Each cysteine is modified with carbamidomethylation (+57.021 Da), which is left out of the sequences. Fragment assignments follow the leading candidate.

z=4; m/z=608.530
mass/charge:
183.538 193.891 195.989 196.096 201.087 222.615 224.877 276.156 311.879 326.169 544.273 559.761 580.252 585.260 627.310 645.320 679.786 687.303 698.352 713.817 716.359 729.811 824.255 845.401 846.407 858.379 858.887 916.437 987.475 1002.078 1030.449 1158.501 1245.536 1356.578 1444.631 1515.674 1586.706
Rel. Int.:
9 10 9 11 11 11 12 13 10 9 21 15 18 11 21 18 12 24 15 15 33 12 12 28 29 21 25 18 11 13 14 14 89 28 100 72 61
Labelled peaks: {"276.156": "y2 +EK", "196.096": "y3^2+ +D", "585.260": "y5 +HG", "1030.449": "y9", "1158.501": "y11 +GA", "1245.536": "y12 +S", "687.303": "y13^2+ +Q", "1444.631": "y14 +A", "1515.674": "y15 +A", "1586.706": "y16 +A", "858.379": "y17^2+ +E", "544.273": "b5", "645.320": "b6 +T", "716.359": "b7 +A", "845.401": "b8 +E", "916.437": "b9 +A", "987.475": "b10 +A", "1356.578": "y13-NH3", "713.817": "y14-H2O^2+", "627.310": "b6-H2O", "698.352": "b7-H2O", "201.087": "int AE", "846.407": "b8 iso1", "858.887": "y17^2+ iso1"}
Candidates, best first:
* KNDSVTAEAAAQSGASKDDHGDEK [very high]
Modifications: none
Calculated mass: 2430.0895 Da
Intensity explained: 82%
Cleavages seen: 13 of 23
Precursor neutral mass: 2430.091 Da

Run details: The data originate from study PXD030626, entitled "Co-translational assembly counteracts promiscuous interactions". The sample was prepared from Saccharomyces cerevisiae. Experimental condition: material: affinity pull-down eluate. Proteins were digested with trypsin. The data come from Orbitrap Fusion Lumos. Where isotope peaks gave a fragment's charge, it was converted to its singly charged m/z.